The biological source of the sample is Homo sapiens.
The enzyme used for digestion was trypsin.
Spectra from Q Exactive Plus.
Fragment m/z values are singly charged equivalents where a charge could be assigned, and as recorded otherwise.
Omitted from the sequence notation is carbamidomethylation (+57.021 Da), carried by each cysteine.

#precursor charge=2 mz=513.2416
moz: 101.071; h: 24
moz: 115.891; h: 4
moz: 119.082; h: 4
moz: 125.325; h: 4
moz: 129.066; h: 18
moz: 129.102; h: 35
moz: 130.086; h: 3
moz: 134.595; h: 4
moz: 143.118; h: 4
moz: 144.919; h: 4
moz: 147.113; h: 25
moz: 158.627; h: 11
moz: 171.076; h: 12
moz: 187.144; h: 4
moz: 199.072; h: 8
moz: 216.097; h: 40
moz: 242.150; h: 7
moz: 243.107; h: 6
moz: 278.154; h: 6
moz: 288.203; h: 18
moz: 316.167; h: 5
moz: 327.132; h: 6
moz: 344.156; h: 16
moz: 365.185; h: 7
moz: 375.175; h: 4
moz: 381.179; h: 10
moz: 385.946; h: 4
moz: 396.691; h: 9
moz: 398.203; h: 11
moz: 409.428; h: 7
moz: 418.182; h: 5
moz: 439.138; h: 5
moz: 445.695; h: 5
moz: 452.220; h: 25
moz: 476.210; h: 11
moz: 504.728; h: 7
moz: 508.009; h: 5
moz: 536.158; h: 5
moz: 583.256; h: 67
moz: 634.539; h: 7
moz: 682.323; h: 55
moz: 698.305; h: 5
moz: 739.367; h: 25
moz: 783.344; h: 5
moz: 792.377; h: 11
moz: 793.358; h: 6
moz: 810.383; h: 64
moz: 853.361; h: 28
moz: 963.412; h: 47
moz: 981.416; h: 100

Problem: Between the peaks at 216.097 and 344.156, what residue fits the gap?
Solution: It works out to 128.059, which fits glutamine (Q) (residue mass 128.059).

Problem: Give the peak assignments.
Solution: 147.11 [y1] | 278.15 [y2] | 365.19 [y3] | 452.22 [y4] | 583.26 [y5] | 682.32 [y6] | 810.38 [y7] | 216.10 [b2] | 344.16 [b3] | 129.10 [y1-H2O] | 130.09 [y1-NH3] | 792.38 [y7-H2O] | 793.36 [y7-NH3] | 396.69 [y7-H2O^2] | 199.07 [b2-NH3] | 327.13 [b3-NH3] | 504.73 [parent-NH3^2] | 243.11 [internal-NQ] | 101.07 [Imm-Q]

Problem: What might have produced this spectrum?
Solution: TNQVMSSMK
Estimated probability: 99%

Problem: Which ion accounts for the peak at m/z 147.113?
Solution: m/z 147.113 is identified as y1, representing the last residue (K), charge 1+.

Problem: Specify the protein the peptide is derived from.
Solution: RUN and FYVE domain-containing protein 1 (RUFY1, Q96T51), residues 491 to 499.